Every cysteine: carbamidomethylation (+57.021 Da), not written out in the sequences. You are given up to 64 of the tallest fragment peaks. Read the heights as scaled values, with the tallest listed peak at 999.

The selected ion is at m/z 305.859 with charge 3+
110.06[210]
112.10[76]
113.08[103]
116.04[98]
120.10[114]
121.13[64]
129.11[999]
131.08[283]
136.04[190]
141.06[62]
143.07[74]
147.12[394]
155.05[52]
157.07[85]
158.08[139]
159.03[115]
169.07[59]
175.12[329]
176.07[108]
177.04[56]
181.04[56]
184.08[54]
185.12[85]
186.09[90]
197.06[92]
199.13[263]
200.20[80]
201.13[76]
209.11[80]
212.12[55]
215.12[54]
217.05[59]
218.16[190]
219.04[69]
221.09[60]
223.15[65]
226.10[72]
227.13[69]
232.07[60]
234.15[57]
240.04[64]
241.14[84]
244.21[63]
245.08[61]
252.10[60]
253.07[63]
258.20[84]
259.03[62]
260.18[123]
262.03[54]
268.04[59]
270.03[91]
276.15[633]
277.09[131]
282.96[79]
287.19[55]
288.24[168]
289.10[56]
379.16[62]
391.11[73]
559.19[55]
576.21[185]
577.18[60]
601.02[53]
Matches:
1. IIIGKDTR (secure, 99%)
Modifications: none
Formula: C40H74N12O12
Monoisotopic mass: 914.5549 Da
Matched intensity: 26%
Cleavages seen: 5 of 7
From protein: Phosphoglucosamine mutase (glmM, Q8X9L2)
Protein positions: 45-52
Species: Escherichia coli
Measured neutral mass: 914.555 Da
Order taken from the database: none
What each peak is: 276.15: y2 | 175.12: y1 | 199.13: b4^2+ or a2 | 576.21: y5 | 158.08: y1-17 | 260.18: y4^2+ | 157.07: y1-18 | 258.20: y2-18 | 209.11: b2-18 | 391.11: y3 | 577.18: y5 isotope

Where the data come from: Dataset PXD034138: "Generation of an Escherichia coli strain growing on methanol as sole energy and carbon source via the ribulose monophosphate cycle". The sample analysed here came from Escherichia coli. Experimental condition: material: cells. Digest: trypsin. The instrument used was Orbitrap Fusion Lumos. Fragment m/z values are accurate only to about 0.5.